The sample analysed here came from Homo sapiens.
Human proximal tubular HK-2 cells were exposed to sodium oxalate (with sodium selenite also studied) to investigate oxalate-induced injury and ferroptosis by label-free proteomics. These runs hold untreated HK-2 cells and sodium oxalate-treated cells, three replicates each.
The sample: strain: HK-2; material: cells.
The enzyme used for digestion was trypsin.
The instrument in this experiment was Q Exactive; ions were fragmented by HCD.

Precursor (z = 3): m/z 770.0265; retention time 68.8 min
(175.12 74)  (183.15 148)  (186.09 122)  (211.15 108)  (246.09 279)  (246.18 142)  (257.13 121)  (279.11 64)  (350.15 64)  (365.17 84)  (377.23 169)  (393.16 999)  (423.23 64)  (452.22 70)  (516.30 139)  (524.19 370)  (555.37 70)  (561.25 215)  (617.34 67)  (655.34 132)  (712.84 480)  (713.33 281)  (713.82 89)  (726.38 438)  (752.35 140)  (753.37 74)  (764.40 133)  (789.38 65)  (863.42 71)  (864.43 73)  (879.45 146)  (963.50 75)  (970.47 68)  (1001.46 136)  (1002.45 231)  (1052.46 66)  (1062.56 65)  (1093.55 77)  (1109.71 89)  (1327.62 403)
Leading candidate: YHPDGPEGQAYDVDFTPPFR - probable, 90%
Chemical formula: C106H142N26O33; Mass error: +14.9 ppm; Explained intensity: 14%; Bonds covered: 7 of 19; Source protein: Lysine--tRNA ligase (KARS1, Q15046); Protein positions: 373-392; Peptide ends: one end was not made by the enzyme; Order taken from the database: Y1-Q9, D12-V13, D14-F15, P17-F19
Explained peaks:
mz,ion
175.12,y1
516.30,y4
617.34,y5
879.45,y7
1052.46,b10
1093.55,y9
1327.62,y11